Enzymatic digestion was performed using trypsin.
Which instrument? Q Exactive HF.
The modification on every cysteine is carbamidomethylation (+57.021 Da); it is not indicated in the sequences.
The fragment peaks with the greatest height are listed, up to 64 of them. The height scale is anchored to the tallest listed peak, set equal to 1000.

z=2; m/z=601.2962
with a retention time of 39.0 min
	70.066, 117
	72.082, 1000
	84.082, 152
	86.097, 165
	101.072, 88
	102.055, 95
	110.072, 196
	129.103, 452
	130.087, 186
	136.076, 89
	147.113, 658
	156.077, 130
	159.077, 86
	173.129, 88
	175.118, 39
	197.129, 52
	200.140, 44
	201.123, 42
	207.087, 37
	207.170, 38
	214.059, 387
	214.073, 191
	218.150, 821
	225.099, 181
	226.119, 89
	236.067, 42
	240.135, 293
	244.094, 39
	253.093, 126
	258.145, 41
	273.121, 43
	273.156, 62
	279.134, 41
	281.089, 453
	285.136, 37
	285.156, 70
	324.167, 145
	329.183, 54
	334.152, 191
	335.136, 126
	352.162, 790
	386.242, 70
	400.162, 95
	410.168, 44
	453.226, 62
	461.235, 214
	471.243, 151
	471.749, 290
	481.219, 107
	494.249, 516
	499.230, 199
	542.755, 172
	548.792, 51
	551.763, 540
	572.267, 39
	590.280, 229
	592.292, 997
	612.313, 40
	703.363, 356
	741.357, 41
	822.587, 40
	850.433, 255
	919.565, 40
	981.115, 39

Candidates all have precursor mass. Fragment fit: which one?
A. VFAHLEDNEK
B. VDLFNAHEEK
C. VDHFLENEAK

The answer is C, VDHFLENEAK.

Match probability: 99%
Assigned peaks: 72.08 [imm. V]; 84.08 [imm. K-NH3]; 86.10 [imm. L/I]; 102.06 [imm. E]; 110.07 [imm. H]; 129.10 [y1-H2O]; 130.09 [y1-NH3]; 147.11 [y1]; 200.14 [y2-H2O]; 201.12 [y2-NH3]; 218.15 [y2]; 225.10 [internal-DH-CO]; 244.09 [internal-EN]; 253.09 [internal-DH]; 285.14 [internal-HF]; 324.17 [a3]; 329.18 [y3-H2O]; 334.15 [b3-H2O]; 352.16 [b3]; 400.16 [internal-DHF]; 461.24 [y4]; 481.22 [b4-H2O]; 494.25 [y8 2+]; 499.23 [b4]; 542.76 [y9-H2O 2+]; 551.76 [y9 2+]; 572.27 [y5-H2O]; 590.28 [y5]; 592.29 [prec-H2O 2+]; 612.31 [b5]; 703.36 [y6]; 741.36 [b6]; 850.43 [y7]